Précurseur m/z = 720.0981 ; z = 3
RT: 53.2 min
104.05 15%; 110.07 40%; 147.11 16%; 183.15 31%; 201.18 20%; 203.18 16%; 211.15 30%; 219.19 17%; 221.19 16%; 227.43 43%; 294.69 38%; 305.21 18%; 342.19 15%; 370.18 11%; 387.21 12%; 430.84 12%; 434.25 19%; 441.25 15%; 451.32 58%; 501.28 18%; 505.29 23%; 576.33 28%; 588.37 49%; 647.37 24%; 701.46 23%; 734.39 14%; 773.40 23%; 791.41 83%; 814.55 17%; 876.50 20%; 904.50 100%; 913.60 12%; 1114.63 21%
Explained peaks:
y1 +K[iTRAQ8plex]	451.32
y2 +H	588.37
y2^2	294.69
y3 +I	701.46
y4 +I	814.55
y5 +V	913.60
b1 +[iTRAQ8plex]-E	434.25
b2 +A	505.29
b3 +A	576.33
b4 +A	647.37
b5 +S	734.39
b6 +G	791.41
b7 +L	904.50
b9 +PL	1114.63
b6-18	773.40
a7	876.50
internal-PLM	342.19
internal-PLMV	441.25
Imm-M	104.05
Imm-H	110.07
intact tag	305.21
Peptide candidates:
1. [iTRAQ8plex]-EAAASGLPLMVIIHK[iTRAQ8plex]: 99%
PTMs: an iTRAQ 8-plex tag on the N-terminus and an iTRAQ 8-plex tag on K15
Chemical formula: C84[13C]14H168N24[15N]2O25S
Mass error: -3.7 ppm
Organism: Capra hircus
Precursor neutral mass: 2157.272 Da

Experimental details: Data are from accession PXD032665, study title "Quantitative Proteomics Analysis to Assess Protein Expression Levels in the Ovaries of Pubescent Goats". The sample derives from Capra hircus. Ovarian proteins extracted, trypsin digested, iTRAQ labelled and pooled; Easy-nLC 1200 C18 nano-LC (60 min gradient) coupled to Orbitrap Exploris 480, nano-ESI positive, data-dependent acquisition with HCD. Sample details: strain: Anhui white goat; material: ovary; itraq mix: prepubertal and pubertal ovaries. Proteins were digested with trypsin.